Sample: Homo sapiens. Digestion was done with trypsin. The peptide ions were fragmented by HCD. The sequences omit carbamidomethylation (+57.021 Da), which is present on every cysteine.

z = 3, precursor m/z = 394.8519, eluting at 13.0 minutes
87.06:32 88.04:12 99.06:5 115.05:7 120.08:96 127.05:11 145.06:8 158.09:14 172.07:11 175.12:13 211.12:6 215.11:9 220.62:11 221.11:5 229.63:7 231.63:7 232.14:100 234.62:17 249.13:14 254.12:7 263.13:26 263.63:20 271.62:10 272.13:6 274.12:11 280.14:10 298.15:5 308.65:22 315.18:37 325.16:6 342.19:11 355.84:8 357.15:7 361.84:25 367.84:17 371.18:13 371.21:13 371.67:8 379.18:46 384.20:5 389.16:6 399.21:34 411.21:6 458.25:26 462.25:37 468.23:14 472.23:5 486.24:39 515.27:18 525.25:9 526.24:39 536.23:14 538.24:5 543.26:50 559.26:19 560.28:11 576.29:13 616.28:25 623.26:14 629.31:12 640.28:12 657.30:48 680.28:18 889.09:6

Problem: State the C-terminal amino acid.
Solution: That is arginine (R).

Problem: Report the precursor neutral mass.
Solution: Taking the proton mass 1.00728 off the m/z and then multiplying by 3 gives 1181.534 Da.

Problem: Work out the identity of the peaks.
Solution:
  87.06 imm(N)
  115.05 internal GG
  120.08 imm(F)
  127.05 internal GS-H2O
  145.06 internal GS
  158.09 y1-NH3
  172.07 internal GN
  175.12 y1
  211.12 b2-NH3
  215.11 y2-NH3
  231.63 y4-CH4SO^2+
  232.14 y2
  234.62 b6-H2O^2+
  263.13 b7-H2O^2+
  263.63 y4^2+
  272.13 b7^2+
  315.18 y3-CH4SO
  325.16 b4-NH3
  342.19 b4
  371.21 a5
  379.18 y3
  399.21 b5
  458.25 a6
  462.25 y4-CH4SO
  468.23 b6-H2O
  486.24 b6
  515.27 a7
  525.25 b7-H2O
  526.24 y4
  543.26 b7
  576.29 y5-CH4SO
  623.26 y5-NH3
  629.31 a8
  640.28 y5
  657.30 b8
  680.28 y6-NH3

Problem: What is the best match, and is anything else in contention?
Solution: GR[Methyl]GGGSGNFM[Oxidation]GR (99%)

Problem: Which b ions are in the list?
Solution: b4, b5, b6, b7 and b8.